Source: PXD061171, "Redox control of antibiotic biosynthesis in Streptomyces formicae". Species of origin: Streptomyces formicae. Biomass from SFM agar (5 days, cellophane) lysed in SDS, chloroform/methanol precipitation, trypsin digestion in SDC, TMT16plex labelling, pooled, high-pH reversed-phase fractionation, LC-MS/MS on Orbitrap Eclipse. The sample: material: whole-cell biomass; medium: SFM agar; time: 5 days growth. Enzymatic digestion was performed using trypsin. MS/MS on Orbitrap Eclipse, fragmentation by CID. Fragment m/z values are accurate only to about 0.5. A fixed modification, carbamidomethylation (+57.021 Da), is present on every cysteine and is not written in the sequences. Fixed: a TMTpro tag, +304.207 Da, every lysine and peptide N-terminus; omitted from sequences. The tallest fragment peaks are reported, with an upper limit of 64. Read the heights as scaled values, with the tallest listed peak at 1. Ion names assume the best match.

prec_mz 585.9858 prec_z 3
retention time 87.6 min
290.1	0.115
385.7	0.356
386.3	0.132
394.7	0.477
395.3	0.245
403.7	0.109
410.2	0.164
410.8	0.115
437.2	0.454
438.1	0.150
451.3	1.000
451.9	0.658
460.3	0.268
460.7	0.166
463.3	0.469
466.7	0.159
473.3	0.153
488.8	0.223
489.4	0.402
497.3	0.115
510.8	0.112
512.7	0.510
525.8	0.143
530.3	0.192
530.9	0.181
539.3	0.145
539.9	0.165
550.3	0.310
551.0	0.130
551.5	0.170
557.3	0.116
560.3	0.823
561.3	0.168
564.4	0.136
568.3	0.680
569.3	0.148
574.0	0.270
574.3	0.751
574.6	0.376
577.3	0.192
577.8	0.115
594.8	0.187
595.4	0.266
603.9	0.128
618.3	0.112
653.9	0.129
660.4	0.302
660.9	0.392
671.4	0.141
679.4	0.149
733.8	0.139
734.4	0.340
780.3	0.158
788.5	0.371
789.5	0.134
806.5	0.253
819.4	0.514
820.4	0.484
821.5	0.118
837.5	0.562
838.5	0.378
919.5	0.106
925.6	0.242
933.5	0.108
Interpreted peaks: 290.1 is y2 | 437.2 is y3 | 550.3 is y4 | 679.4 is y5 | 837.5 is y7 | 489.4 is b2 | 806.5 is b5 | 919.5 is b6 | 460.3 is b6^2 | 488.8 is b7^2 | 539.3 is b8^2 | 603.9 is b9^2 | 660.4 is b10^2 | 734.4 is b11^2 | 933.5 is y8-NH3 | 451.3 is b6-H2O^2 | 438.1 is y3+i | 838.5 is y7+i
ID: ALETSLGTELFDR 99%
PTMs: only the fixed ones
Formula: C71[13C]7H127N17[15N]2O26
Calculated mass: 1754.9375 Da
Mass error: -1.1 ppm
Neutral mass: 1754.936 Da
Order taken from the database: A1-L2, E3-S5, D12-R13